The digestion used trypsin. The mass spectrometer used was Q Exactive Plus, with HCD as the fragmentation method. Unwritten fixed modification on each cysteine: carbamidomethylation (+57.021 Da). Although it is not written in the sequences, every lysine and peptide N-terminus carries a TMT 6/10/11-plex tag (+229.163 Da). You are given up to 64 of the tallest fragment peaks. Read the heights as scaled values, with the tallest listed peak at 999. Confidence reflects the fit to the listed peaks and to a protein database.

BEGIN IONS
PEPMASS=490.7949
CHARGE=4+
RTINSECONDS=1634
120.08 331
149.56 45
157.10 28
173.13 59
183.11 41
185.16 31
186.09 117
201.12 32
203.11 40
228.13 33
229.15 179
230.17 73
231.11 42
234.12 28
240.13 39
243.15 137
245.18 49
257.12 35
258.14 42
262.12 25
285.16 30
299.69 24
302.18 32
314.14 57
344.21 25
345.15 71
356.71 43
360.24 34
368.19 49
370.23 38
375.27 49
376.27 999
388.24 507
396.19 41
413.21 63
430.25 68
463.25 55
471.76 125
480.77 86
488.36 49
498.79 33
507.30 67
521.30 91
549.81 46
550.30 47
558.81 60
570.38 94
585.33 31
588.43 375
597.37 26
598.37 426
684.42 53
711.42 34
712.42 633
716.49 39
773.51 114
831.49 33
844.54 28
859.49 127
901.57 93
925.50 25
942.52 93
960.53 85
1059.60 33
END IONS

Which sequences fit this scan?
GTPLNFTVGAGQVIK (very strong, 99%)

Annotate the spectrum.
376.27 y1, 712.42 b5, 388.24 b2, 598.37 b4, 588.43 y3, 120.08 F immonium, 859.49 b6, 186.09 int. GQ, 773.51 y5, 570.38 a4, 942.52 b7-H2O, 901.57 y7, 960.53 b7, 230.17 tag ion, 173.13 int. TV-CO, 314.14 int. GAGQ, 684.42 a5, 245.18 y2++, 258.14 int. TVG, 183.11 int. TV-H2O, 240.13 int. TVG-H2O, 716.49 y4, 370.23 b2-H2O, 257.12 int. AGQ, 360.24 a2, 831.49 a6, 1059.60 b8, 228.13 int. LN, 201.12 int. TV, 285.16 int. GQV, 234.12 int. NF-CO, 844.54 y6, 157.10 int. VG, 262.12 int. NF